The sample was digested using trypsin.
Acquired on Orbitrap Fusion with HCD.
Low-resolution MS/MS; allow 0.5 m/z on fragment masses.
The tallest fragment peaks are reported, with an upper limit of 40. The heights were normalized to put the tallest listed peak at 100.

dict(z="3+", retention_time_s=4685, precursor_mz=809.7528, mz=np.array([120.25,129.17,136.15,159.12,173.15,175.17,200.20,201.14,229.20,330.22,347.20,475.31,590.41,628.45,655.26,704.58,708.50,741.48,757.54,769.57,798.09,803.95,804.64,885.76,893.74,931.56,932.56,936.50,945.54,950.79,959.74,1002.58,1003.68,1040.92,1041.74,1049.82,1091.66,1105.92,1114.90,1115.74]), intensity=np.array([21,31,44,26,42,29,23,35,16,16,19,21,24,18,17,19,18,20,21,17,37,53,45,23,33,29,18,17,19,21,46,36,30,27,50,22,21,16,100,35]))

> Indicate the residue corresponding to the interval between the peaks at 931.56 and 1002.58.
The gap is 71.02, which matches alanine (A), residue mass 71.04.

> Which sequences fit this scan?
{"QAFYFALRDTLVANNLDQATR": "confident"}

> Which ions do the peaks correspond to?
175.17: y1 +R | 475.31: y4 +QAT | 590.41: y5 +D | 931.56: y8 +NNL | 1002.58: y9 +A | 959.74: y17 2+ | 1114.90: y19 2+ +FY | 200.20: b2 +QA | 950.79: y17-H2O 2+ | 704.58: b12-H2O 2+ | 330.22: b3-NH3 or y3-NH3 | 347.20: b3 or y3 | 1040.92: y18 2+ or b18 2+ | 803.95: p-H2O 3+ | 120.25: F immonium | 136.15: Y immonium | 932.56: y8 13C

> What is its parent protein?
Structural maintenance of chromosomes protein 4 (Smc4, Q8CG47), residues 704 to 724.